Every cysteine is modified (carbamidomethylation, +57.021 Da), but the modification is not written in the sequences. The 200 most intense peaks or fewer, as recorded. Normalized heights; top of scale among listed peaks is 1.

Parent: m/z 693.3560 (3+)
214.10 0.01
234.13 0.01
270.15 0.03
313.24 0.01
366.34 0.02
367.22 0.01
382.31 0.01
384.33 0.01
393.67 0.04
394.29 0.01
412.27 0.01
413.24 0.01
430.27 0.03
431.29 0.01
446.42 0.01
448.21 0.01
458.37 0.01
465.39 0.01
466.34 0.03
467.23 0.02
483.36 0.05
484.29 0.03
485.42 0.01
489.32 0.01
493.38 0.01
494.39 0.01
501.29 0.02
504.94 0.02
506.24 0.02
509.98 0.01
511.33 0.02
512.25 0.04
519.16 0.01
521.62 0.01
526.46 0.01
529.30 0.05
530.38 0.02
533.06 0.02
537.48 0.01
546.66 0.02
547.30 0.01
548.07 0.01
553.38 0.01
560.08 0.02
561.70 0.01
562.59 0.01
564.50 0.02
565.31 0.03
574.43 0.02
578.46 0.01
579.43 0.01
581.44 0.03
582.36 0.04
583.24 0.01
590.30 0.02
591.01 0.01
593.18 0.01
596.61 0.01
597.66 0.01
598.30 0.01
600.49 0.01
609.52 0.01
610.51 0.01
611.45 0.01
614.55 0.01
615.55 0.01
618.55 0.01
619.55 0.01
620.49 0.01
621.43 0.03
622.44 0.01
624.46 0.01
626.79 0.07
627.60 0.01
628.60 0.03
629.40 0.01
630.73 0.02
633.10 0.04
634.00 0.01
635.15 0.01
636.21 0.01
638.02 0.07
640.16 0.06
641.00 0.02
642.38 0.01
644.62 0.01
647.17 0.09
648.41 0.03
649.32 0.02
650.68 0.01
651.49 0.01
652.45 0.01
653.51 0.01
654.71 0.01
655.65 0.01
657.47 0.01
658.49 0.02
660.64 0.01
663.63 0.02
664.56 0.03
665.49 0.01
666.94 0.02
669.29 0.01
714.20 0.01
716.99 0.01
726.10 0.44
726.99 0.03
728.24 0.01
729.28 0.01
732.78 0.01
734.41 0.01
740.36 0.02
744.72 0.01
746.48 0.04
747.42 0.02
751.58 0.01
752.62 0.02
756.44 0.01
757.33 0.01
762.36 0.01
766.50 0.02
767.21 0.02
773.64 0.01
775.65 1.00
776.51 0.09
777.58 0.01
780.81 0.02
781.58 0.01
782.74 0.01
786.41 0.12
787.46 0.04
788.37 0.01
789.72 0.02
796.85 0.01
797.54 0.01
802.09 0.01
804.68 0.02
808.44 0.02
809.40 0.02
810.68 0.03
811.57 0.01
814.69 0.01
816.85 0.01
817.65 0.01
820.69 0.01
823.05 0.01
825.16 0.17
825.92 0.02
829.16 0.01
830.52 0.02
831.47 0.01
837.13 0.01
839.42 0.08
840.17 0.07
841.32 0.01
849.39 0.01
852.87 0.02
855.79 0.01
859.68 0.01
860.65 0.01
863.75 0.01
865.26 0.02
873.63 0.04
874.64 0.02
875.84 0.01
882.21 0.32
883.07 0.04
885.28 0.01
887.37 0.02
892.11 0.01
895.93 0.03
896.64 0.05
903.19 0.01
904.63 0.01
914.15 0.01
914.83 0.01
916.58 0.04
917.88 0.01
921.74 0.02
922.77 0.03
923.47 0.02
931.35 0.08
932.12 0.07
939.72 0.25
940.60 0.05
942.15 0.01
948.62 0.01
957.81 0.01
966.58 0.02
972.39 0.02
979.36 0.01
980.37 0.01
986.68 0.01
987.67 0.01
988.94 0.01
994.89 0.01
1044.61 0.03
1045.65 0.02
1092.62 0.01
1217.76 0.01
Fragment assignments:
- 647.17: y5
- 746.48: y6 +V
- 916.58: y8 +GI
- 1044.61: y10 +GA
- 640.16: y12^2+ +SF
- 726.10: y14^2+ +GD
- 775.65: y15^2+ +V
- 825.16: y16^2+ +V
- 882.21: y17^2+ +N
- 430.27: b4
- 529.30: b5 +V
- 887.37: b9
- 666.94: b14^2+
- 466.34: y4-H2O
- 512.25: b5-NH3
- 431.29: b4 isotope
- 530.38: b5 isotope
- 747.42: y6 isotope
- 1045.65: y10 isotope
Sequence: [+27.9949]-TSVNVVGDSFGAGIVYHLSK [40%]; or TS[+27.9949]VNVVGDSFGAGIVYHLSK [25%]; or T[+27.9949]SVNVVGDSFGAGIVYHLSK [20%]
These differ only in where the modification sits.

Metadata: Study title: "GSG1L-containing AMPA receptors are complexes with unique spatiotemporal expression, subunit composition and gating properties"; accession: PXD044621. The sample was obtained from Rattus norvegicus. The study characterises AMPA receptor complexes containing the auxiliary subunit GSG1L in rat brain. GSG1L-containing complexes were affinity purified from solubilized brain membranes of wild-type rats with three anti-GSG1L antibodies, with GSG1L knockout brain as negative control, and co-purified proteins were quantified by LC-MS/MS. The proteins underwent trypsin digestion. The experiment used LTQ Orbitrap Elite as its mass spectrometer. Fragment m/z values are accurate only to about 0.5.